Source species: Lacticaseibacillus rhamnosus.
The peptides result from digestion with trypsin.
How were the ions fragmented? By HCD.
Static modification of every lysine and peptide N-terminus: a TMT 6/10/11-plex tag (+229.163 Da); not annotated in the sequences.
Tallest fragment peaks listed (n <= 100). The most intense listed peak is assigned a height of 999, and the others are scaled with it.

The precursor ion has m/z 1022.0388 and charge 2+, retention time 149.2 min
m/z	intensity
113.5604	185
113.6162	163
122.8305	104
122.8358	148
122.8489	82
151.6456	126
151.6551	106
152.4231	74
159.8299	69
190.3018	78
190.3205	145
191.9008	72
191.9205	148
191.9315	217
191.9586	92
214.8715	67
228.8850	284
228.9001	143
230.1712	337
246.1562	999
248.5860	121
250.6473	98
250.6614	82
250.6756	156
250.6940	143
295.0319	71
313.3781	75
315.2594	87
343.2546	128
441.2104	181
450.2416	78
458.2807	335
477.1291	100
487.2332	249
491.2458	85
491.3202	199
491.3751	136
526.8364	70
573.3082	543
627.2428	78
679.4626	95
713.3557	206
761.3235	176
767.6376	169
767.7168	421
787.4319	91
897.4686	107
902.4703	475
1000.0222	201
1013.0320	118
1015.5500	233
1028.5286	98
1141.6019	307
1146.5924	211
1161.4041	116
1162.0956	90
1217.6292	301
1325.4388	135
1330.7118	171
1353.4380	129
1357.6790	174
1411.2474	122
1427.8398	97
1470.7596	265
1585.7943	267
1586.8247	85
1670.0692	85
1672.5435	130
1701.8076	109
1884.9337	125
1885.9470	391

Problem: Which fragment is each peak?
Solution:
- y2 +AR, 246.1562
- y7, 713.3557
- y10 +MAL, 1028.5286
- y11 +L, 1141.6019
- y13 +TD, 1357.6790
- y14 +I, 1470.7596
- y15 +D, 1585.7943
- b1 +L, 343.2546
- b2 +D, 458.2807
- b3 +D, 573.3082
- b6 +ITD, 902.4703
- b7 +L, 1015.5500
- b8 +M, 1146.5924
- b9 +A, 1217.6292
- b10 +L, 1330.7118
- y4-NH3, 441.2104
- a1, 315.2594
- parent-H2O^2+, 1013.0320
- tag ion, 230.1712

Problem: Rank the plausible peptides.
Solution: LDDITDLMALGPTPDAR, 99%